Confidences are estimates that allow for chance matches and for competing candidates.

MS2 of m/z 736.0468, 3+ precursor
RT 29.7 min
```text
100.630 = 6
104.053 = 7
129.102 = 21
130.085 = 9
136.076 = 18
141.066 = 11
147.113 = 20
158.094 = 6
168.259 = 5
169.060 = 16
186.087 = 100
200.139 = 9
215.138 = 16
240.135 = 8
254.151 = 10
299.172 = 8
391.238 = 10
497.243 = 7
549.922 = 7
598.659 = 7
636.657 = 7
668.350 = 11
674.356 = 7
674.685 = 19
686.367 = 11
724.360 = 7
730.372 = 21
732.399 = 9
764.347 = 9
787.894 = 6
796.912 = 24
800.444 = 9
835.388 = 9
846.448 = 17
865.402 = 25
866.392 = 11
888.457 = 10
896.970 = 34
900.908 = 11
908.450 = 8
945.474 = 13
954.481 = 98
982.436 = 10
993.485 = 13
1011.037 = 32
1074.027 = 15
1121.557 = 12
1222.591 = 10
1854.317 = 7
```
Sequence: ANIDTVEKLTQKTEEDMIK
Probability: 99%
Mods: none | Chemical formula: C93H160N24O35S | Precursor error: -0.6 ppm | Explained intensity: 76% | Protein match: DNA-directed RNA polymerase subunit alpha (rpoA, A0A4P9CA72) | Position in protein: 269-287 | Species: Eubacterium maltosivorans | Precursor neutral mass: 2205.119 Da
Annotated peaks:
104.053,imm M
129.102,y1-H2O
130.085,y1-NH3
147.113,y1
158.094,a2
169.060,b2-NH3
186.087,b2
215.138,LT internal
299.172,b3
391.238,y3
497.243,y8++
636.657,y16+++
668.350,y11++
674.356,y17+++
730.372,precursor-NH3+++
732.399,y12++
764.347,y6
787.894,y13-H2O++
796.912,y13++
846.448,y14++
865.402,y7
888.457,y15-NH3++
896.970,y15++
908.450,b16++
945.474,y16-H2O++
954.481,y16++
993.485,y8
1011.037,y17++
1121.557,y9
1222.591,y10

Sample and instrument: Derived from Eubacterium maltosivorans. Sample details: material: cells; medium: basal medium with 2.5 g/L peptone and 2.5 g/L yeast extract; time: late exponential phase. Protease used: trypsin. Note that the data were acquired on Orbitrap Exploris 480 with HCD fragmentation.